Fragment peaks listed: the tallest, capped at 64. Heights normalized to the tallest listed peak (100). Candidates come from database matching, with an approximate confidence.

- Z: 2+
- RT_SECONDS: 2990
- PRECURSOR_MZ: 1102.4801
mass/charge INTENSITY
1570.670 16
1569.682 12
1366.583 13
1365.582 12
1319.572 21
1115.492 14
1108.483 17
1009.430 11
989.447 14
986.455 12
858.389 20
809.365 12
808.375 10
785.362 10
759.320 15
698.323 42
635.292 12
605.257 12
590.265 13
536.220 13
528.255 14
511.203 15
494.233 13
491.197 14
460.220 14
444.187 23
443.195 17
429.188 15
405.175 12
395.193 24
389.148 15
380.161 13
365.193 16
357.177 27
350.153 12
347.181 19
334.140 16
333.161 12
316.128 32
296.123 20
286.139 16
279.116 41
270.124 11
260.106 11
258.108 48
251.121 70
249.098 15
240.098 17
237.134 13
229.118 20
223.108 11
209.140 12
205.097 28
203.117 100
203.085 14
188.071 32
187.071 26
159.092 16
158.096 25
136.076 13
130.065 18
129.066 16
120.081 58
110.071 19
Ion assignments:
mz,ion
205.097,y1 +W
334.140,y2 +E
698.323,y5 +HVQ
989.447,y7 +YQ
1319.572,y10 +GSW
1569.682,y12 +SY
279.116,b2 +FM
350.153,b3 +A
536.220,b5 +GE
635.292,b6 +V
316.128,y2-H2O
444.187,y3-H2O
808.375,y6-H2O
809.365,y6-NH3
251.121,a2
240.098,internal AGE-H2O
258.108,internal AGE
260.106,internal MAG
286.139,internal GEV
357.177,internal VQE
365.193,internal QHV
389.148,internal MAGE
429.188,internal YQH
494.233,internal HVQE
528.255,internal YQHV
110.071,imm(H)
120.081,imm(F)
136.076,imm(Y)
159.092,imm(W)
First choice: FMAGEVSYGSWYQHVQEW
Chance of being right: 99%
Modifications: none | Elemental formula: C103H134N24O29S | Calculated mass: 2202.9469 Da | Matched intensity: 51% | Bonds covered: 9 of 17 | Measured neutral mass: 2202.946 Da | Order taken from the database: F1-M2, G4-E5, S7-Y8, G9-W11, Y12-Q13, H14-Q16

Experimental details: This sample is of Homo sapiens origin. Precursors were fragmented using HCD.